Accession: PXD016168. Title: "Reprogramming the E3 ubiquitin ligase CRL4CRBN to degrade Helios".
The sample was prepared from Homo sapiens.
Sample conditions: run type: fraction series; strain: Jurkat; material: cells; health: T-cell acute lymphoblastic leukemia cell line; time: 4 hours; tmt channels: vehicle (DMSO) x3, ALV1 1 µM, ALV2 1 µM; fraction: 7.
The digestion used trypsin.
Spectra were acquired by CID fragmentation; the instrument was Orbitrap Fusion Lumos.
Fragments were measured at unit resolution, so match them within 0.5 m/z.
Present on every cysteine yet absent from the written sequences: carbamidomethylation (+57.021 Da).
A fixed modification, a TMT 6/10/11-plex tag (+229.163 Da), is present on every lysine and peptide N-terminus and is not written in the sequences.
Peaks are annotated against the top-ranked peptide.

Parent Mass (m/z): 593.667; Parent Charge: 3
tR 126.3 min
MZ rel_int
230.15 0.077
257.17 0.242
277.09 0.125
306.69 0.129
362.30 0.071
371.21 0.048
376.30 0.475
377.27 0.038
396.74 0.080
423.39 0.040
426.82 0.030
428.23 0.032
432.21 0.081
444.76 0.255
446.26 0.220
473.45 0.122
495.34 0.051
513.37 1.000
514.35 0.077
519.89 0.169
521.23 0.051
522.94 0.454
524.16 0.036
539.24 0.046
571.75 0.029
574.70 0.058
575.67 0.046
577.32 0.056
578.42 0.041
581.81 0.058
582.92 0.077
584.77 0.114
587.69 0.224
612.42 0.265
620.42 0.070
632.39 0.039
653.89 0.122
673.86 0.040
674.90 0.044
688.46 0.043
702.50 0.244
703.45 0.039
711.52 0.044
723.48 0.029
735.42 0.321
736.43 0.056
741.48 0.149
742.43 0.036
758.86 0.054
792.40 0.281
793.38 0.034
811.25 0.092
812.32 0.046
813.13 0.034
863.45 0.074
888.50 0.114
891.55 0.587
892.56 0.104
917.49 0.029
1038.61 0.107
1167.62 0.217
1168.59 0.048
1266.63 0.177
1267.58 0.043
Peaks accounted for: 376.30 -> y1 | 513.37 -> y2 | 257.17 -> y2^2 | 612.42 -> y3 | 306.69 -> y3^2 | 741.48 -> y4 | 371.21 -> y4^2 | 888.50 -> y5 | 444.76 -> y5^2 | 522.94 -> y7^2 | 521.23 -> b3 | 620.42 -> b4 | 735.42 -> b5 | 792.40 -> b6 | 396.74 -> b6^2 | 891.55 -> b7 | 446.26 -> b7^2 | 1038.61 -> b8 | 519.89 -> b8^2 | 1167.62 -> b9 | 584.77 -> b9^2 | 1266.63 -> b10 | 702.50 -> b11^2 | 495.34 -> y2-H2O | 723.48 -> y4-H2O | 587.69 -> precursor-H2O^3 | 377.27 -> y1 M+1 | 514.35 -> y2 M+1 | 736.43 -> b5 M+1 | 742.43 -> y4 M+1 | 793.38 -> b6 M+1 | 892.56 -> b7 M+1 | 1168.59 -> b9 M+1 | 1267.58 -> b10 M+1
Putative peptide: GSFVN(deam)GVFEVHK
Match confidence: very high, 99%
Modified residues: deamidation on N5 | Molecular formula: C77[13C]8H129N17[15N]2O22 | Calculated monoisotopic mass: 1777.9769 Da | Share of listed intensity explained: 79% | Observed mass: 1777.979 Da | Residues whose order the peaks leave open: G1-F3